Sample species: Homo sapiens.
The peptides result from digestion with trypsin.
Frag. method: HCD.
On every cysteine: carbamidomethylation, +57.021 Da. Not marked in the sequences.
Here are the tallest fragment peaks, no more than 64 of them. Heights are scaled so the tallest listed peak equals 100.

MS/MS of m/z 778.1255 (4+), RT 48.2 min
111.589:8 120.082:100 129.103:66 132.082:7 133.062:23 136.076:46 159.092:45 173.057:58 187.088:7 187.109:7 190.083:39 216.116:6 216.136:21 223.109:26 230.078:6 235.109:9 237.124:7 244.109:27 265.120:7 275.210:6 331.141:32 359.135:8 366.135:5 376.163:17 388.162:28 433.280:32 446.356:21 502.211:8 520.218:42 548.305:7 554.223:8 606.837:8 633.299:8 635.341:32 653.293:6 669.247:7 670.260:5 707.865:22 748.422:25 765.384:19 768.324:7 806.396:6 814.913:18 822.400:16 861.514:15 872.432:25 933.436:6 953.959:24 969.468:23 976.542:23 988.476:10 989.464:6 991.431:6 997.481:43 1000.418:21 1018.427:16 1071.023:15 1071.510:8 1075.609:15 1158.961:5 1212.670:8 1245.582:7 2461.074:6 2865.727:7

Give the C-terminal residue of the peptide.
Lysine (K).

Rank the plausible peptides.
#1 SKTYLNDFFSYDVDSDHVDIISDGTKK: firm

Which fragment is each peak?
120.08 -> imm F, 129.10 -> y1-H2O, 136.08 -> imm Y, 159.09 -> b3++, 173.06 -> internal DG, 216.14 -> b2, 230.08 -> internal ND, 235.11 -> internal FS, 237.12 -> internal TY-CO, 265.12 -> internal TY, 275.21 -> y2, 433.28 -> y4, 548.31 -> y5, 606.84 -> y11++, 635.34 -> y6, 707.87 -> y13++, 748.42 -> y7, 765.38 -> y14++, 806.40 -> y15-NH3++, 814.91 -> y15++, 822.40 -> b7, 861.51 -> y8, 872.43 -> y16++, 953.96 -> y17++, 969.47 -> b8, 976.54 -> y9, 988.48 -> b26+++, 997.48 -> y18++, 1071.02 -> y19++, 1075.61 -> y10, 1212.67 -> y11